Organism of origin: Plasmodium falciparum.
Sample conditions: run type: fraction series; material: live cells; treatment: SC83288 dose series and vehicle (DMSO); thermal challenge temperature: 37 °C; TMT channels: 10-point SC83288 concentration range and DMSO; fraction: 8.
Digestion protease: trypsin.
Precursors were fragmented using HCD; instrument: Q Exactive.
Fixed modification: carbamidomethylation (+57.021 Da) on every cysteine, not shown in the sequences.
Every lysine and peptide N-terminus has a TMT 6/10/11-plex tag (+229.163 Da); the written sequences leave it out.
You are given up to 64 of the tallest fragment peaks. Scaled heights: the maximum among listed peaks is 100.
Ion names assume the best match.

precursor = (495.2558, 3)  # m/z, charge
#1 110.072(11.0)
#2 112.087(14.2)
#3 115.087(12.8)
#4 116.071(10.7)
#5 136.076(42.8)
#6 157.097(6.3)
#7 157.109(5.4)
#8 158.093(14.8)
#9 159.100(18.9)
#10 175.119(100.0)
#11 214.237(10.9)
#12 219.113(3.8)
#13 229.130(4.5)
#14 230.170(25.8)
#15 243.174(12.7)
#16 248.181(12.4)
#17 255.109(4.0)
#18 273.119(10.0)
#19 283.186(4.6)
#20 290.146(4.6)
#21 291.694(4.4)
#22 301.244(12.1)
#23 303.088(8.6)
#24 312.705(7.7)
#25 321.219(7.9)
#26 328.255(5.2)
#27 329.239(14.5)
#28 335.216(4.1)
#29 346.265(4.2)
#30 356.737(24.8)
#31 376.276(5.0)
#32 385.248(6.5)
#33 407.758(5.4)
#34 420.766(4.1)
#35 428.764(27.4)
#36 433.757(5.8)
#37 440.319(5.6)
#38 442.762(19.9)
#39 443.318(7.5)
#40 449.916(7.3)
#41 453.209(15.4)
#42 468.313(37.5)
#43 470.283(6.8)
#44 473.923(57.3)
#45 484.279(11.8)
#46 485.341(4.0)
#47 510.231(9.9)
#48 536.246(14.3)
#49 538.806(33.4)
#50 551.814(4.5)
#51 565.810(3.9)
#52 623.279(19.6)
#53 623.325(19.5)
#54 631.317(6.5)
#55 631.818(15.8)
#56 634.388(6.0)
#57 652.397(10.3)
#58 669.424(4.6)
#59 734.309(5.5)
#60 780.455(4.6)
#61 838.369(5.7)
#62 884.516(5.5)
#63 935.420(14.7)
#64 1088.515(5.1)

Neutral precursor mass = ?
A neutral mass of 1482.746 Da follows from (m/z − 1.00728) × 3.

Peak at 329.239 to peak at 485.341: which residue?
Delta = 156.102; match: arginine (R) (residue mass 156.101).

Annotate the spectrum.
112.087 (R-NH3 immonium), 136.076 (Y immonium), 157.109 (y1-H2O), 158.093 (y1-NH3), 175.119 (y1), 230.170 (whole tag), 243.174 (b2²⁺), 273.119 (y2-NH3), 283.186 (b3-NH3²⁺), 290.146 (y2), 301.244 (a1), 329.239 (b1), 335.216 (b4²⁺), 433.757 (b6-H2O²⁺), 442.762 (b6²⁺), 453.209 (y3), 468.313 (b2-NH3), 473.923 (parent-CH4SO³⁺), 485.341 (b2), 536.246 (y4-CH4SO), 623.279 (y5-CH4SO), 652.397 (b4-NH3), 669.424 (b4), 780.455 (b5-NH3), 838.369 (y7-CH4SO), 884.516 (b6), 935.420 (y8-CH4SO)

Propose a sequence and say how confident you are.
- VRPSQSM[Oxidation]YDR	99%

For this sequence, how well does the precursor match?
The theoretical value, m/z 495.2557, yields a relative error of +0.2 ppm.